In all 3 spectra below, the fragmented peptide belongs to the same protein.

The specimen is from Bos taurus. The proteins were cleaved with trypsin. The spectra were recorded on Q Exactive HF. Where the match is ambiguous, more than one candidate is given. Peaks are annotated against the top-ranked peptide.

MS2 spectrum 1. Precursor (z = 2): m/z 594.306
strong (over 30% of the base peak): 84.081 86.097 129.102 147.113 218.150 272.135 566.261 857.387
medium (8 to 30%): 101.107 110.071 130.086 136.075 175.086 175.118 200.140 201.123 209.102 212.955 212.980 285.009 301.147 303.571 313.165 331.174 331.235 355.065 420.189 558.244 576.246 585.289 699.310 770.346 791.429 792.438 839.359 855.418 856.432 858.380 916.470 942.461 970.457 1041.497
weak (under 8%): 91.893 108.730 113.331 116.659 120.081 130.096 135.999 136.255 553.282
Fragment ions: 84.081 is imm. K-17, 86.097 is imm. L/I, 101.107 is imm. K, 129.102 is y(1)-18, 130.086 is y(1)-17, 136.075 is imm. Y, 147.113 is y(1), 200.140 is y(2)-18, 201.123 is y(2)-17, 218.150 is y(2), 272.135 is b(2), 331.235 is y(3), 420.189 is b(7)-18^2, 699.310 is b(5), 770.346 is b(6), 839.359 is b(7)-18, 857.387 is b(7), 916.470 is y(8), 942.461 is a(8), 970.457 is b(8), 1041.497 is b(9)
Best match: RN[+0.9840]TYYASIAK (0.99)

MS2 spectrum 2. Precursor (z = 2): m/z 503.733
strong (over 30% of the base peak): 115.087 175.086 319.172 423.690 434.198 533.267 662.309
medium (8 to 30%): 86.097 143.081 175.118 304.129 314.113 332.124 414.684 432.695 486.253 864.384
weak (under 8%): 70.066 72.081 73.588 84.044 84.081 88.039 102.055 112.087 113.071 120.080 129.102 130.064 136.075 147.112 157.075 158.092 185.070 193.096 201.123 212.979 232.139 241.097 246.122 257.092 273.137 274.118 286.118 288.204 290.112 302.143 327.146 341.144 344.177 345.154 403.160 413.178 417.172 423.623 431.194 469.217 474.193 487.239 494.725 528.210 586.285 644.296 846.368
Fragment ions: 72.081 is imm. V, 84.044 is imm. E-18, 88.039 is imm. D, 102.055 is imm. E, 112.087 is imm. R-17, 115.087 is a(2), 143.081 is b(2), 158.092 is y(1)-17, 175.118 is y(1), 232.139 is y(2), 246.122 is int(AW[+15.9949]-28), 274.118 is int(AW[+15.9949]), 302.143 is y(3)-17, 304.129 is int(W[+15.9949]E-28), 314.113 is int(W[+15.9949]E-18), 319.172 is y(3), 327.146 is b(3)-18, 332.124 is int(W[+15.9949]E), 345.154 is b(3), 403.160 is int(AW[+15.9949]E), 413.178 is int(W[+15.9949]EV-18), 417.172 is y(4)-17, 423.690 is y(7)-18^2, 431.194 is int(W[+15.9949]EV), 432.695 is y(7)^2, 434.198 is y(4), 474.193 is b(4), 494.725 is parent-18^2, 533.267 is y(5), 644.296 is y(6)-18, 662.309 is y(6), 846.368 is y(7)-18, 864.384 is y(7)
Best match: AAW[+15.9949]EVDSGR (0.90)

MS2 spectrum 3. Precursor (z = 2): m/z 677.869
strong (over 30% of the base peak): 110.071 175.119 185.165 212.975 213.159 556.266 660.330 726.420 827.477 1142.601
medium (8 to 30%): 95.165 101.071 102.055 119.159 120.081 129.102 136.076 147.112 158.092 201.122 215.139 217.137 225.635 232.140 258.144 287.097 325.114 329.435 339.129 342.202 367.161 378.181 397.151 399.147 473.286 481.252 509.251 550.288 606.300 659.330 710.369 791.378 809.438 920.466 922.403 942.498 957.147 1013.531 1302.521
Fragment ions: 101.071 is imm. Q, 102.055 is imm. E, 158.092 is y(1)-17, 175.119 is y(1), 185.165 is a(2), 213.159 is b(2), 232.140 is y(2), 342.202 is b(3), 473.286 is y(4), 726.420 is y(7), 827.477 is y(8), 942.498 is y(9), 1013.531 is y(10), 1142.601 is y(11)
Best match: IVEADTPGVQIGR (0.99)

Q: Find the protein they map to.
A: Medium-chain specific acyl-CoA dehydrogenase, mitochondrial (ACADM, Q3SZB4).

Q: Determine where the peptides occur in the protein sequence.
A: IVEADTPGVQIGR (223-235), AAWEVDSGR (340-348), RNTYYASIAK (349-358).

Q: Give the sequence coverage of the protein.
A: Coverage = 32/421 residues = 8%.